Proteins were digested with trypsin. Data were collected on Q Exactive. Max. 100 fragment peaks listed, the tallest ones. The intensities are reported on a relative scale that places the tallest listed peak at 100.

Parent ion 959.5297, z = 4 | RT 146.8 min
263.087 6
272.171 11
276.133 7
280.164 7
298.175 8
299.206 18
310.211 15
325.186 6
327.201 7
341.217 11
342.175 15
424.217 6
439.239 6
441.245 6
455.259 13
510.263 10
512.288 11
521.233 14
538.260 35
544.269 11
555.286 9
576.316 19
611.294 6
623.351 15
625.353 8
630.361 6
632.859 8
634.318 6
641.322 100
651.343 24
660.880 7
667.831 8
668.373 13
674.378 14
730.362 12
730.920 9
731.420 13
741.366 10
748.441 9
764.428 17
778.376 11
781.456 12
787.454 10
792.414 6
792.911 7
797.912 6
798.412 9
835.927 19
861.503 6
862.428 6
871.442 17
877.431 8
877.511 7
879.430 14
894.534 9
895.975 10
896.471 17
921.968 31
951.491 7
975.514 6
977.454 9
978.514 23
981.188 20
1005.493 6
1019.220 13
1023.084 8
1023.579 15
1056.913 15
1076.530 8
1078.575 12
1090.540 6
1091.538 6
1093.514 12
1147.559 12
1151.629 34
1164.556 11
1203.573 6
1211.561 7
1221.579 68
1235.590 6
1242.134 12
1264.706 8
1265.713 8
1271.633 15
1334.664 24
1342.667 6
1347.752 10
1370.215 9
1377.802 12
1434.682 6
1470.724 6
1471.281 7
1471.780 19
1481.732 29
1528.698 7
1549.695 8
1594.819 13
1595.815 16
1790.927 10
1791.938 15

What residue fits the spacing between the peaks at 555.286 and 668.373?
Gap 113.087: leucine or isoleucine (L/I), residue mass 113.084.

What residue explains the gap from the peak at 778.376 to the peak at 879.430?
The match is threonine (T): gap 101.054, residue mass 101.048.

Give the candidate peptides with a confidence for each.
LGGVNNILLPQGRPLVFQQPVIFLGADVTHPPAGDGK (high, 99%)

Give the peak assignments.
y6 544.269 | y7 641.322 | y8 778.376 | y9 879.430 | y11 1093.514 | y12 1164.556 | y13 1221.579 | y13^2 611.294 | y14 1334.664 | y14^2 667.831 | y15 1481.732 | y15^2 741.366 | y16 1594.819 | y16^2 797.912 | y18 1790.927 | y18^2 895.975 | y28^2 1471.281 | y28^3 981.188 | b4 327.201 | b5 441.245 | b6 555.286 | b7 668.373 | b8 781.456 | b9 894.534 | b19^2 1023.084 | y13-H2O 1203.573 | y19-NH3^2 951.491 | b5-NH3 424.217 | b6-NH3 538.260 | b7-NH3 651.343 | b8-NH3 764.428 | b9-NH3 877.511 | a4 299.206 | internal-FQ 276.133 | internal-PLV 310.211 | internal-QPV 325.186 | internal-NIL 341.217 | internal-NNI 342.175 | internal-PQGR 439.239 | internal-NNIL 455.259 | y16^2+i 798.412 | y18^2+i 896.471 | b19^2+i 1023.579 | y28^2+i 1471.780 | y16+i 1595.815 | y18+i 1791.938

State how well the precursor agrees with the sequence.
We calculate m/z 959.5309, so the error is -1.2 ppm.

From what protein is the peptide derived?
Protein argonaute-2 (AGO2, A0A671XAF6), residues 620 to 656.

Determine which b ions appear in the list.
b4, b5, b6, b7, b8, b9 and b19.

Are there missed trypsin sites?
The peptide contains none.